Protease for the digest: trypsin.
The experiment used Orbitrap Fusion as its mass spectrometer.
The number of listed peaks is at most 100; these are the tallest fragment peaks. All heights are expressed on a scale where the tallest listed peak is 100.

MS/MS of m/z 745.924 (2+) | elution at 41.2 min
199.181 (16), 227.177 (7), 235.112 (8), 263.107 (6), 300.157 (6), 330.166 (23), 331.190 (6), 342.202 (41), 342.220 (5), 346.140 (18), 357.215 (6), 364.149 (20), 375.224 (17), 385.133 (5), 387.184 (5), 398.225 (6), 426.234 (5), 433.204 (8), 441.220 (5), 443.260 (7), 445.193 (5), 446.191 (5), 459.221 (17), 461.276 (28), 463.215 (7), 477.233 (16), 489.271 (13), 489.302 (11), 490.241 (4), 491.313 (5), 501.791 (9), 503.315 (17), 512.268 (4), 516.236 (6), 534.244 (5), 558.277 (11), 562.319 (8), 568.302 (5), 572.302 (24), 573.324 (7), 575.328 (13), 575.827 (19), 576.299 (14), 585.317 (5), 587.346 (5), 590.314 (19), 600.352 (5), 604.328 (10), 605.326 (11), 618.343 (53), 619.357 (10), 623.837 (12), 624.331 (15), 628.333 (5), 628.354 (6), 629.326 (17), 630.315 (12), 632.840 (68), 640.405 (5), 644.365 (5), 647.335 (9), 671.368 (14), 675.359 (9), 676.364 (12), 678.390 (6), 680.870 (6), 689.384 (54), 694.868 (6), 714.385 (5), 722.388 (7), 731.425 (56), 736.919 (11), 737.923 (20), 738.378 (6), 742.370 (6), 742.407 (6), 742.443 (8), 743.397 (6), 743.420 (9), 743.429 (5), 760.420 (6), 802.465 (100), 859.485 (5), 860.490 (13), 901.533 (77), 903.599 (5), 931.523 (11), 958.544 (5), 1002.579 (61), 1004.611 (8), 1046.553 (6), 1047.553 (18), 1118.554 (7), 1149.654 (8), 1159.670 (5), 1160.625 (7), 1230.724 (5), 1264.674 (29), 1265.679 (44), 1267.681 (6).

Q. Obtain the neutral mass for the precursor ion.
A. 1489.833 Da [(m/z − 1.00728) × 2].

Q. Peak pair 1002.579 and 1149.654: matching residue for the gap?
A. gap=147.075; residue=phenylalanine (F); residue mass=147.068

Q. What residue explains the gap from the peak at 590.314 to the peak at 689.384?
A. The separation is 99.070, consistent with valine (V) at residue mass 99.068.

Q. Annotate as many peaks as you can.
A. 802.47 (y7), 901.53 (y8), 632.84 (y11++), 1002.58 (y9), 731.43 (y6), 689.38 (b6), 618.34 (y5), 1265.68 (y11 isotope), 342.20 (b3), 1264.67 (y11), 461.28 (a4), 572.30 (b5-H2O), 364.15 (internal DFT), 590.31 (b5), 346.14 (internal DFT-H2O), 503.32 (y4), 375.22 (y3), 477.23 (internal IDFT), 199.18 (a2), 624.33 (y11-NH3++), 671.37 (b6-H2O), 575.33 (y10++), 489.27 (b4), 623.84 (y11-H2O++), 736.92 (p-H2O++), 501.79 (y9++), 1149.65 (y10), 562.32 (a5), 227.18 (b2), 463.22 (internal DFTV), 680.87 (y12-NH3++), 300.16 (internal ALD), 357.22 (y3-H2O), 760.42 (b7), 742.41 (b7-H2O)

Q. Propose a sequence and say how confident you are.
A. LIDFTVALDKLDK
ID confidence: confident
Apparently also in the isolation window: SELIDAIAADAGITK (2+, m/z 744.40): 330.17 (b3), 489.30 (y5), 558.28 (b5), 604.33 (y6), 859.49 (y9)